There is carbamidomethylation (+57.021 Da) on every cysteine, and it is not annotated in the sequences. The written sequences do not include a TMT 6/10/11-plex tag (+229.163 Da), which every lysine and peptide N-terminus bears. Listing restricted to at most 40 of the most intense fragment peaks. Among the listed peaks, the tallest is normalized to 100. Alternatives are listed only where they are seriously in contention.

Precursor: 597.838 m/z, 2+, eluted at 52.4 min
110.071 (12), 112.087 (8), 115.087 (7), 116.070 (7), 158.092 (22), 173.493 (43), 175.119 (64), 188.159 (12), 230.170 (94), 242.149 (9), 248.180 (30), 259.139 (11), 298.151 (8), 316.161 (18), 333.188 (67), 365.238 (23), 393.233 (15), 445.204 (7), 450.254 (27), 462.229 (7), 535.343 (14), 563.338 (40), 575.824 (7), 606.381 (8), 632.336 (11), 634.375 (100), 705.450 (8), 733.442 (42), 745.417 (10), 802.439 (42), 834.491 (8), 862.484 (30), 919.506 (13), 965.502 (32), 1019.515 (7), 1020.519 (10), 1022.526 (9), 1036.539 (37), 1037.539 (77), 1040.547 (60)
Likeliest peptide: YGLAVEGTR
Reliability: 99%
Monoisotopic mass: 1193.6607 Da
Matched intensity: 66%
Backbone bonds with an ion: 8 of 8
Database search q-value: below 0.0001
Order not fixed by the main ion series: none
Annotation:
110.071 12 ?
112.087 8 immonium R-NH3
115.087 7 ?
116.070 7 ?
158.092 22 y1-NH3
173.493 43 ?
175.119 64 y1
188.159 12 ?
230.170 94 intact tag
242.149 9 int. GLA
248.180 30 ?
259.139 11 y2-NH3
298.151 8 ?
316.161 18 y3-NH3
333.188 67 y3
365.238 23 a1
393.233 15 b1
445.204 7 y4-NH3
450.254 27 b2
462.229 7 y4
535.343 14 a3
563.338 40 b3
575.824 7 ?
606.381 8 a4
632.336 11 y6
634.375 100 b4
705.450 8 a5
733.442 42 b5
745.417 10 y7
802.439 42 y8
834.491 8 a6
862.484 30 b6
919.506 13 b7
965.502 32 ?
1019.515 7 ?
1020.519 10 ?
1022.526 9 ?
1036.539 37 ?
1037.539 77 ?
1040.547 60 ?

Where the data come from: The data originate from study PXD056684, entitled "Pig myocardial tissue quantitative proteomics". The material is from Sus scrofa domesticus. The sample: strain: Large White; material: myocardial tissue. Proteins were proteolysed with trypsin. Spectra were recorded on Orbitrap Fusion using HCD fragmentation.